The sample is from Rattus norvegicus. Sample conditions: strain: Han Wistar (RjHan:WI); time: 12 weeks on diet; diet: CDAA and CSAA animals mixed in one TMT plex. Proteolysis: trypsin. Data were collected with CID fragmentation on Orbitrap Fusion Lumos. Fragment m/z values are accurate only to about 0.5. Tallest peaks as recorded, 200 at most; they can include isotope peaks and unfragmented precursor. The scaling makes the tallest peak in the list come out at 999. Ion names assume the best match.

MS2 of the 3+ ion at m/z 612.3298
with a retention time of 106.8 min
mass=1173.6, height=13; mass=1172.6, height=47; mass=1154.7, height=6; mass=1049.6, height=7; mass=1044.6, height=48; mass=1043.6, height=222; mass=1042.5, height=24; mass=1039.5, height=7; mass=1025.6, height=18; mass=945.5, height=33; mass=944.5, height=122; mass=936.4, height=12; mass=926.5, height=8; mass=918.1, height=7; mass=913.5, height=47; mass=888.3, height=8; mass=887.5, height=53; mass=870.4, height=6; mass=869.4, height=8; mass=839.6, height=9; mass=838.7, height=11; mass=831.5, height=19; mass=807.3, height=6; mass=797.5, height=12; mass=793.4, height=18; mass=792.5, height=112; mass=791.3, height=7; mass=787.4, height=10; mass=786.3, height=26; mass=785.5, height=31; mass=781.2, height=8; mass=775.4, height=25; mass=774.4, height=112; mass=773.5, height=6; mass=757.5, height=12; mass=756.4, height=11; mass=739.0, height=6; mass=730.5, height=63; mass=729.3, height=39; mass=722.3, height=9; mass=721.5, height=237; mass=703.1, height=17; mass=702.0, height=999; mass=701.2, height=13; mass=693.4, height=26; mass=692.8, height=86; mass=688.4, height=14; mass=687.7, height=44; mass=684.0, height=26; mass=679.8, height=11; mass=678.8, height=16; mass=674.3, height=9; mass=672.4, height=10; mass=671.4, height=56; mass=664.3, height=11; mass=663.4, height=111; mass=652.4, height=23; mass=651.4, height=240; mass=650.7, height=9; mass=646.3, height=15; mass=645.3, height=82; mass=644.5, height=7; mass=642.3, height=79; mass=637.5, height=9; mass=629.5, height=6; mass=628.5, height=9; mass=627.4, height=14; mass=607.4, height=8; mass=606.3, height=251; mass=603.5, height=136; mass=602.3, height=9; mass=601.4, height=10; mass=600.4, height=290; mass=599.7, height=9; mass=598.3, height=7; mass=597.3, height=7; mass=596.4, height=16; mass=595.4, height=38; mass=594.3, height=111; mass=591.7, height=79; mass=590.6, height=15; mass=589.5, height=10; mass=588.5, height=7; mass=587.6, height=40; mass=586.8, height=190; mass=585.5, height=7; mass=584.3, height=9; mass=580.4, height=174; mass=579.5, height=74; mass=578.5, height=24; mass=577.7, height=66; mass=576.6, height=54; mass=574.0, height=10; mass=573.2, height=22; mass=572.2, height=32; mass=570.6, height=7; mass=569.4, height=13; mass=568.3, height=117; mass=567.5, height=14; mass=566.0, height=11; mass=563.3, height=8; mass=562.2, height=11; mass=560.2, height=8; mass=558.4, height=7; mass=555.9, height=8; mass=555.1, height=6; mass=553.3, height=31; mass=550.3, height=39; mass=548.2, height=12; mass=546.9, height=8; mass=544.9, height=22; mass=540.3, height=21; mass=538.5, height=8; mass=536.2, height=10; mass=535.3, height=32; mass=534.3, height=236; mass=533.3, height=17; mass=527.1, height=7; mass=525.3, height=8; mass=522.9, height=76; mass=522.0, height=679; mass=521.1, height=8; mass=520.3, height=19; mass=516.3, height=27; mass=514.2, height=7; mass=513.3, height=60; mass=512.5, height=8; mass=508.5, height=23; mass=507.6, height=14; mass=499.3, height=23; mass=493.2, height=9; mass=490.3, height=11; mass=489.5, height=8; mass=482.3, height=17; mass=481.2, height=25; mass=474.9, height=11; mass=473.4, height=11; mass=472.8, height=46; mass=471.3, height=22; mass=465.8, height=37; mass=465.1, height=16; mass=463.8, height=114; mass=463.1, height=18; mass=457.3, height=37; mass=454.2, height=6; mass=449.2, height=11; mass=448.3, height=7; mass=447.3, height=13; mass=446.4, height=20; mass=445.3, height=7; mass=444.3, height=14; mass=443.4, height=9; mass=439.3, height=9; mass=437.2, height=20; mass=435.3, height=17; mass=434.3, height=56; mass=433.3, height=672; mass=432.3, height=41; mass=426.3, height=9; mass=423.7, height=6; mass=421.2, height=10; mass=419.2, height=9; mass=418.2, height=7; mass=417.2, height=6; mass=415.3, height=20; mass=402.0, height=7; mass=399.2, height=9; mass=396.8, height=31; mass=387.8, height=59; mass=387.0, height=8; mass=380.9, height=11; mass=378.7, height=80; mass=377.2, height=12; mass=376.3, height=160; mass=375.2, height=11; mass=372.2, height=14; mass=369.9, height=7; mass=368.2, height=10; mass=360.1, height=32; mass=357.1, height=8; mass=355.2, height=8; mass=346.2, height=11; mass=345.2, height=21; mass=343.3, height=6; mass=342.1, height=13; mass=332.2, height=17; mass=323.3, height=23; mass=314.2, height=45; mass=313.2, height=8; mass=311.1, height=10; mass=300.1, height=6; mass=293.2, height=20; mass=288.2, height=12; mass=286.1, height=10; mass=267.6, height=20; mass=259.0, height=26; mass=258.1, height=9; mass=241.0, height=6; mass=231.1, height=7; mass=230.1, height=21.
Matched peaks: 376.3 -> y1 | 433.3 -> y2 | 534.3 -> y3 | 663.4 -> y4 | 792.5 -> y5 | 471.3 -> b2 | 600.4 -> b3 | 729.3 -> b4 | 887.5 -> b6 | 944.5 -> b7 | 472.8 -> b7++ | 1043.6 -> b8 | 522.0 -> b8++ | 1172.6 -> b9 | 586.8 -> b9++ | 651.4 -> b10++ | 702.0 -> b11++ | 730.5 -> b12++ | 415.3 -> y2-H2O | 645.3 -> y4-H2O | 774.4 -> y5-H2O | 463.8 -> b7-H2O++ | 692.8 -> b11-H2O++ | 721.5 -> b12-H2O++ | 606.3 -> prec-H2O+++ | 377.2 -> y1 13C | 434.3 -> y2 13C | 535.3 -> y3 13C | 601.4 -> b3 13C | 646.3 -> y4-H2O 13C | 664.3 -> y4 13C | 793.4 -> y5 13C | 888.3 -> b6 13C | 945.5 -> b7 13C | 1044.6 -> b8 13C | 1173.6 -> b9 13C
Proposed sequence: [TMT6plex]-IQEEGTGVEETGK[TMT6plex] [99%]
Mods: a TMT 6/10/11-plex tag on the N-terminus and a TMT 6/10/11-plex tag on K13; Calculated monoisotopic mass: 1833.9726 Da; Error: -2.7 ppm; Intensity explained: 62%; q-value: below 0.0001; Precursor neutral mass: 1833.968 Da; Residues whose order the peaks leave open: I1-Q2, G5-T6